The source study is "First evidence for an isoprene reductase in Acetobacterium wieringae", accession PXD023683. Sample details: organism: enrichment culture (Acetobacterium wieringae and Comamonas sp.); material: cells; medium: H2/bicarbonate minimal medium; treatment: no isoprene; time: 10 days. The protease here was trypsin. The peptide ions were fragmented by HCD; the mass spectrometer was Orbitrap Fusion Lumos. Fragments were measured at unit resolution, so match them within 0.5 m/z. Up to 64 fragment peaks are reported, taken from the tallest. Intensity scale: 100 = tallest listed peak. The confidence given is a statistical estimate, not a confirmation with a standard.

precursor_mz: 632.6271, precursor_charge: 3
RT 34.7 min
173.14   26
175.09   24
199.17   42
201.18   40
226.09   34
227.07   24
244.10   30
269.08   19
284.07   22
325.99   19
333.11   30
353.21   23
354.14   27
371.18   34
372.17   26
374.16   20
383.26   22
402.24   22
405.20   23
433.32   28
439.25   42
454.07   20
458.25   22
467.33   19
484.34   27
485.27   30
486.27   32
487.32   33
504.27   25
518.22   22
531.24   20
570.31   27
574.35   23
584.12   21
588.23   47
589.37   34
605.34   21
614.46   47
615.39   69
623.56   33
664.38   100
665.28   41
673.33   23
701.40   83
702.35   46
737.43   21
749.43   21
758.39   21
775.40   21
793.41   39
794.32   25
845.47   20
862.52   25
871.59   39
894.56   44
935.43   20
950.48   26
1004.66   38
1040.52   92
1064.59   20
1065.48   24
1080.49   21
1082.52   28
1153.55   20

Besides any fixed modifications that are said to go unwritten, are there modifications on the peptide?
No, none to report.

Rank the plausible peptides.
MHDFGIIGMTEPQYEK [99%]

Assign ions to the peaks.
269.08 b2; 439.25 y3; 504.27 y8-H2O++; 531.24 b4; 570.31 b5-H2O; 588.23 b5; 664.38 y5; 665.28 y5 iso1; 673.33 a6; 701.40 b6; 702.35 b6 iso1; 775.40 y6-H2O; 793.41 y6; 794.32 y6 iso1; 871.59 b8; 894.56 y7; 1065.48 y9-NH3; 1082.52 y9

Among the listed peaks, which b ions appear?
b2, b4, b5, b6 and b8.

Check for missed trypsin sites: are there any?
None were missed.

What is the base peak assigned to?
m/z 664.38 = y5; the last 5 residues (PQYEK), charge 1+.